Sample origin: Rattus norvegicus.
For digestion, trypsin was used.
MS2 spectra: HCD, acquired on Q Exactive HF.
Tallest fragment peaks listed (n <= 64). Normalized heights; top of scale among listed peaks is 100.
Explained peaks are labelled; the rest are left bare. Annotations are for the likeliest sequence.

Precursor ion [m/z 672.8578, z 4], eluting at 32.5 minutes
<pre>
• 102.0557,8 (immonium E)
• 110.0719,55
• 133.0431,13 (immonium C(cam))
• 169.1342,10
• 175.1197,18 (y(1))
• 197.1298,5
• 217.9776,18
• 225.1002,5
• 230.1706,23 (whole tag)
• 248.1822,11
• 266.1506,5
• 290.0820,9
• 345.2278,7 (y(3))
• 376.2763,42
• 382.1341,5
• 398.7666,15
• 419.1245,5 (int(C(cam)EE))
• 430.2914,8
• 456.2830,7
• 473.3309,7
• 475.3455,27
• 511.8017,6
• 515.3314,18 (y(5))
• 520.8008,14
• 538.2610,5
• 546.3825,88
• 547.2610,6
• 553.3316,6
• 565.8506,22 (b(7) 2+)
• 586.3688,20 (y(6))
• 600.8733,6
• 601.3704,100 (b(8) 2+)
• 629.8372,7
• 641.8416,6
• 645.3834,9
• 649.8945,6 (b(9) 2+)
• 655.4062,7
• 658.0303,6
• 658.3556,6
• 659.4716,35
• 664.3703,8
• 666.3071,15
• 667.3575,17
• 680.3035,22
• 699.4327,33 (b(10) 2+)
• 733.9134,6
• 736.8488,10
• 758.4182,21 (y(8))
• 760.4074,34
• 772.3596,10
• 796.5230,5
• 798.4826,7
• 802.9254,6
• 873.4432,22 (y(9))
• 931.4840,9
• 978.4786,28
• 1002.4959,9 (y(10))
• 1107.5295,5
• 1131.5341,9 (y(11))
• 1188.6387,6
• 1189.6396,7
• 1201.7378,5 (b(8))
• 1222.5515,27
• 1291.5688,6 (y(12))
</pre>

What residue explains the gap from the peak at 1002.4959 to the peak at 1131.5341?
The step is 129.0382; glutamate (E) has residue mass 129.0426 and matches it.

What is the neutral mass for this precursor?
2687.402 Da, from (m/z − 1.00728) × 4.

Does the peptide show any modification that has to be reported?
Yes, it bears a TMT 6/10/11-plex tag on the N-terminus, a TMT 6/10/11-plex tag on K1 and carbamidomethylation on C11.

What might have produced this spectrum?
(tmt)-K(tmt)GISQTGAPVC(cam)EEDGDAGLGIR
Probability: 0.99
Next best: n/a

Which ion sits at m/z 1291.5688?
The ion at m/z 1291.5688 is y(12), corresponding to the last 12 residues (CEEDGDAGLGIR), charge 1+.

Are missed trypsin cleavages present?
No cut occurred after K1, so the count is 1.